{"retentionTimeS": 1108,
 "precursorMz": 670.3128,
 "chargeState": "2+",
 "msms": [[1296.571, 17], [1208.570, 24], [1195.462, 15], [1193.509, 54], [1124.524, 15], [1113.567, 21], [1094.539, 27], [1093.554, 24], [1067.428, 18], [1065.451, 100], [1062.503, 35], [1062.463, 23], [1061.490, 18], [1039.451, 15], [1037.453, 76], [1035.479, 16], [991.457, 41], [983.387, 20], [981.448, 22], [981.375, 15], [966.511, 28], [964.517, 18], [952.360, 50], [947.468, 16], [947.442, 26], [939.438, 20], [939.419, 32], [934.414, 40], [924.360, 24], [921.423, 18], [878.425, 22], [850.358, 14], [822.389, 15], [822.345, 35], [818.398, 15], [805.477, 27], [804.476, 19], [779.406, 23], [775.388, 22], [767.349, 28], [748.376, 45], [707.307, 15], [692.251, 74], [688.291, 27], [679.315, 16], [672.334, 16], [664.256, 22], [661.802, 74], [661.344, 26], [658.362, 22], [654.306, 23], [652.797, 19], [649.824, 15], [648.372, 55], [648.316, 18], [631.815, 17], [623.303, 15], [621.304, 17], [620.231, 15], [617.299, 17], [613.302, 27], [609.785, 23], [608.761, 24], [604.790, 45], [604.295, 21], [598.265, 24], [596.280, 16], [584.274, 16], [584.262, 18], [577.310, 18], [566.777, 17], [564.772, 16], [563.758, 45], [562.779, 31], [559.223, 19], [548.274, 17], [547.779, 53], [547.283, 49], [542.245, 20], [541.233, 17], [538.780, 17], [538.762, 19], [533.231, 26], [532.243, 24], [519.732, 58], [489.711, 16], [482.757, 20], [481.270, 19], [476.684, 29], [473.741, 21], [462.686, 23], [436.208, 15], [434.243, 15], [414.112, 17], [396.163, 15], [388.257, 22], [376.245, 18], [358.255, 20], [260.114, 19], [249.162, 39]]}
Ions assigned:
* 388.26 = y3+ +LQK
* 648.37 = y5+ +PY
* 804.48 = y6+ +R
* 964.52 = y7+ +C[Carbamidomethyl]
* 482.76 = y7++
* 1093.55 = y8+ +E
* 547.28 = y8++
* 1208.57 = y9+ +D
* 604.79 = y9++
* 692.25 = b5+
* 952.36 = b7+ +PY
* 476.68 = b7++
* 1065.45 = b8+ +L
* 533.23 = b8++
* 1193.51 = b9+ +Q
* 947.47 = y7-NH3+
* 538.76 = y8-NH3++
* 596.28 = y9-NH3++
* 664.26 = a5+
* 1037.45 = a8+
* 661.80 = prec-NH3++
Assignment: MDEC[Carbamidomethyl]RPYLQK (0.99)
Precursor mass error: +3.7 ppm | Intensity explained: 32% | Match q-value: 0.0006 | Neutral mass: 1338.611 Da | Order taken from the database: P6-Y7

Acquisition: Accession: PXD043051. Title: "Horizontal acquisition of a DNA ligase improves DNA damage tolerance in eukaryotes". The sample was taken from Adineta vaga. Experimental condition: material: whole animal soluble protein extract. Proteins were digested with trypsin. Measured on timsTOF Pro.